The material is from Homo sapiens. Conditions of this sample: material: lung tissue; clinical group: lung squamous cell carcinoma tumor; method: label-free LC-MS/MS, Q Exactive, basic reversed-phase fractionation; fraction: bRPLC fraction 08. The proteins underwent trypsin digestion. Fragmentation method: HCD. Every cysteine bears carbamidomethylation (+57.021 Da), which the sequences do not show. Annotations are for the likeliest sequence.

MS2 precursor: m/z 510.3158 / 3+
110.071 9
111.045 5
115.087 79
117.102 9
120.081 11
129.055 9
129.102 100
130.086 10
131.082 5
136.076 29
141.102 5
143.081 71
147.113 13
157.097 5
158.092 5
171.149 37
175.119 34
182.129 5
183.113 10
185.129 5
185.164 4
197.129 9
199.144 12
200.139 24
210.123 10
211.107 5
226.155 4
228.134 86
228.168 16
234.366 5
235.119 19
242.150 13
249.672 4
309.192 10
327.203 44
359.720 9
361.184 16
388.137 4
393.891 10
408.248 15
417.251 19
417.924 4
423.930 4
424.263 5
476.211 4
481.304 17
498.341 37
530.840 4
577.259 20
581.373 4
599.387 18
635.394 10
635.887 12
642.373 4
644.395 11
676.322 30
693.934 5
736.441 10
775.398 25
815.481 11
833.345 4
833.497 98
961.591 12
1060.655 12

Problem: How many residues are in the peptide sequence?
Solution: A total of 13 residues.

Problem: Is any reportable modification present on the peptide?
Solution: Yes, the following: carbamylation on the N-terminus.

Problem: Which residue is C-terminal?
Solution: Residue: arginine (R).

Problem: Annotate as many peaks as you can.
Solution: 175.119 = y1 +R, 498.341 = y4 +PLI, 249.672 = y4 2+, 599.387 = y5 +T, 736.441 = y6 +H, 833.497 = y7 +P, 417.251 = y7 2+, 961.591 = y8 +K, 481.304 = y8 2+, 1060.655 = y9 +V, 530.840 = y9 2+, 644.395 = y11 2+ +QV, 693.934 = y12 2+ +V, 143.081 = b1 +(+43.01)-V, 242.150 = b2 +V, 158.092 = y1-NH3, 581.373 = y5-H2O, 359.720 = y6-H2O 2+, 815.481 = y7-H2O, 408.248 = y7-H2O 2+, 635.394 = y11-H2O 2+, 635.887 = y11-NH3 2+, 115.087 = a1, 171.149 = internal VV-CO, 199.144 = internal VV, 200.139 = internal VQ-CO, 226.155 = internal KP, 228.134 = internal VQ, 235.119 = internal PH, 327.203 = internal VQV, 110.071 = Imm-H

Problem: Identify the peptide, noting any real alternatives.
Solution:
* (+43.01)-VVQVVKPHTPLIR (prob. 99%)